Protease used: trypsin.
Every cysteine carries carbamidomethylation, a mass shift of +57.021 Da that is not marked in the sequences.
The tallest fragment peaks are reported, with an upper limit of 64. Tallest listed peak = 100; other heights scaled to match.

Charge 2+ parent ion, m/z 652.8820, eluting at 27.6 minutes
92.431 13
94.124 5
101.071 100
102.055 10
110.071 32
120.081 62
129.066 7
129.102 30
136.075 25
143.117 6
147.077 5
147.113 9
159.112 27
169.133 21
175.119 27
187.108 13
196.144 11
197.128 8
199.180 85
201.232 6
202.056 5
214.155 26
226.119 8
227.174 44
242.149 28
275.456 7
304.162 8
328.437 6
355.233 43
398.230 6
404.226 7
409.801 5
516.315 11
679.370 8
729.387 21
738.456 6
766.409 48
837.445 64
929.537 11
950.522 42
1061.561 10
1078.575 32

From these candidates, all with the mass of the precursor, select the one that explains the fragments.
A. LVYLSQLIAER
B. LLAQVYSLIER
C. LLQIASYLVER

The answer is C, LLQIASYLVER.

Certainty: 99%
Ions assigned: imm Q at 101.071, imm E at 102.055, imm Y at 136.075, y1 at 175.119, a2 at 199.180, LQ-CO internal at 214.155, b2 at 227.174, LQ internal at 242.149, y2 at 304.162, b3 at 355.233, y4 at 516.315, y5 at 679.370, y6 at 766.409, y7 at 837.445, y8 at 950.522, y9-NH3 at 1061.561, y9 at 1078.575